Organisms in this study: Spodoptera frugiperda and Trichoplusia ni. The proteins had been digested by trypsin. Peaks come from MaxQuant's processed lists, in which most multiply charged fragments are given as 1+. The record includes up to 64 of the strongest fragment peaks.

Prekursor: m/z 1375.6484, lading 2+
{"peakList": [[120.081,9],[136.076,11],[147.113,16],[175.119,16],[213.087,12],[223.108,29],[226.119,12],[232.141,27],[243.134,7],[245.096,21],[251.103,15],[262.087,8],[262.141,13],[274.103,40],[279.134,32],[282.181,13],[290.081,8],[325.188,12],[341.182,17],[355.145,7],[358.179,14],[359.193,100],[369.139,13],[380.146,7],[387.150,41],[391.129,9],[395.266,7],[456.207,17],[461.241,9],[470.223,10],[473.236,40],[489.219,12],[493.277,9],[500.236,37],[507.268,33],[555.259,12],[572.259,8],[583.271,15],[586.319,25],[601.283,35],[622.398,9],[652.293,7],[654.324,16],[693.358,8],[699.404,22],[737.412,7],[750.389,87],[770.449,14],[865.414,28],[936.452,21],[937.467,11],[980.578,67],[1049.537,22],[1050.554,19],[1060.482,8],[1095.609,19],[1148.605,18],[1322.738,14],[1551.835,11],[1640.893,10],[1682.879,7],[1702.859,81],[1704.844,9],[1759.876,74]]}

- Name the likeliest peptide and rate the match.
  SYETDDPM(+15.99)LMTQNLDPLALLNPDK
Reliability: 90%
Also possible: SYETDDPMLM(+15.99)TQNLDPLALLNPDK - 10%

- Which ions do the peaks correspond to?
  m/z 136.076: imm. Y
m/z 147.113: y1
m/z 223.108: a2
m/z 251.103: b2
m/z 262.141: y2
m/z 282.181: PLA internal
m/z 325.188: LNP internal
m/z 341.182: y3-H2O
m/z 358.179: PM(+15.99)L internal
m/z 359.193: y3
m/z 380.146: b3
m/z 395.266: PLAL internal
m/z 456.207: y4-NH3
m/z 473.236: y4
m/z 489.219: PM(+15.99)LM internal
m/z 586.319: y5
m/z 699.404: y6
m/z 770.449: y7
m/z 980.578: y9
m/z 1095.609: y10
m/z 1322.738: y12
m/z 1551.835: y14
m/z 1682.879: y15

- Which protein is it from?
  LOW QUALITY PROTEIN: uncharacterized protein LOC118266863 (LOC118266863, A0A9R0EIM6, Spodoptera frugiperda), residues 70 to 93; it is shared, with other genes numbering 1.

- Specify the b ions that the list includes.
  b2 and b3.

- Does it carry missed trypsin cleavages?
  None.

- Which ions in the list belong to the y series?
  y1, y2, y3, y4, y5, y6, y7, y9, y10, y12, y14 and y15.